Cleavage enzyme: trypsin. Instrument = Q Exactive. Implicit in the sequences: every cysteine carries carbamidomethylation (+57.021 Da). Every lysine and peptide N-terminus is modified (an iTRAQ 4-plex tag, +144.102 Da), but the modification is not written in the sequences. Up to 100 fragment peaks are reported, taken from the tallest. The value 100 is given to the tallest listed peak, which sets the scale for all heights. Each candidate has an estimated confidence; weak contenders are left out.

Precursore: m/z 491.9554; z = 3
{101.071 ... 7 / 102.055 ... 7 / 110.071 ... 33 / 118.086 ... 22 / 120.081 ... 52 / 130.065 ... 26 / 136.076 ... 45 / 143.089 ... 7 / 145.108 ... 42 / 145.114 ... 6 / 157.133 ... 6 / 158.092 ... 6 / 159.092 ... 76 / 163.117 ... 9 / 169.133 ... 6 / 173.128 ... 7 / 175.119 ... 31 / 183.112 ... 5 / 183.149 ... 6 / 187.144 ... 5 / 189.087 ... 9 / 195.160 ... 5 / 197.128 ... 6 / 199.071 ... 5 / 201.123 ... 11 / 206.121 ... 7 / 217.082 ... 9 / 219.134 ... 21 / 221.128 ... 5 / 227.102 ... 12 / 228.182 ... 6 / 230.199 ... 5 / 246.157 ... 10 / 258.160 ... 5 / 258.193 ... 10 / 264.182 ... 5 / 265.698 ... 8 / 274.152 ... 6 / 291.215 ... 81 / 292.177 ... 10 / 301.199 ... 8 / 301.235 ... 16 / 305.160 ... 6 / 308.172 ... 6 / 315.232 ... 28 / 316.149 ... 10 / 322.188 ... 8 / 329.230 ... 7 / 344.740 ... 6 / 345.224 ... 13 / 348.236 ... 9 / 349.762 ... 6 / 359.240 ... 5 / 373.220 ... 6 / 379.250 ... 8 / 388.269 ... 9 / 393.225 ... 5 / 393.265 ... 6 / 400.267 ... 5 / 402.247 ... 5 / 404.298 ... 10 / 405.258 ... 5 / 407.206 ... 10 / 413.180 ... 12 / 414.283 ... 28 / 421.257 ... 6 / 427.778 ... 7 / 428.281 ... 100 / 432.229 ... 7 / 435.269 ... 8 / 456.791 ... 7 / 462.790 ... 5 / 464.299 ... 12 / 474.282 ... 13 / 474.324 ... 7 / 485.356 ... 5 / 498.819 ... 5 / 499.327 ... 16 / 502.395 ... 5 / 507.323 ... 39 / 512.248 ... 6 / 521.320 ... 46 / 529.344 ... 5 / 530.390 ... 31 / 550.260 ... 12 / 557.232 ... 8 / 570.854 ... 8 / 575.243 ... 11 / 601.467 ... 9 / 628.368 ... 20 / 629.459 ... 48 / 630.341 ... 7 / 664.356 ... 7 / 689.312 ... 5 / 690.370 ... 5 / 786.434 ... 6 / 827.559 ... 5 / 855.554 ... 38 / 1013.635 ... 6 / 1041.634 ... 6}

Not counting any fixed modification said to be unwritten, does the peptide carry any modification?
None to report.

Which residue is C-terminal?
Valine, V.

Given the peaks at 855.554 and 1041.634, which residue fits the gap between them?
The peaks are 186.080 apart, matching tryptophan (W) with residue mass 186.079.

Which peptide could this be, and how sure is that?
1. LKVPEWVDTV (99%)

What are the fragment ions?
- E immonium, 102.055
- y1, 118.086
- intact tag, 145.108
- W immonium, 159.092
- y2-H2O, 201.123
- y2, 219.134
- a1, 230.199
- b1, 258.193
- b2^2, 265.698
- b3^2, 315.232
- y3-H2O, 316.149
- int(PEW), 413.180
- b5^2, 428.281
- a2, 502.395
- int(VPEW), 512.248
- b6^2, 521.320
- b2, 530.390
- b7^2, 570.854
- a3, 601.467
- b8^2, 628.368
- b3, 629.459
- a5, 827.559
- b5, 855.554
- a6, 1013.635
- b6, 1041.634

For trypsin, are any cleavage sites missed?
missed=1; after K2.

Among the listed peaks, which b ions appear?
b1, b2, b3, b5, b6, b7 and b8.

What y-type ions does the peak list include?
y1 and y2.

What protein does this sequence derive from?
Small ribosomal subunit protein eS19 (Rps19, Q9CZX8), residues 28 to 37.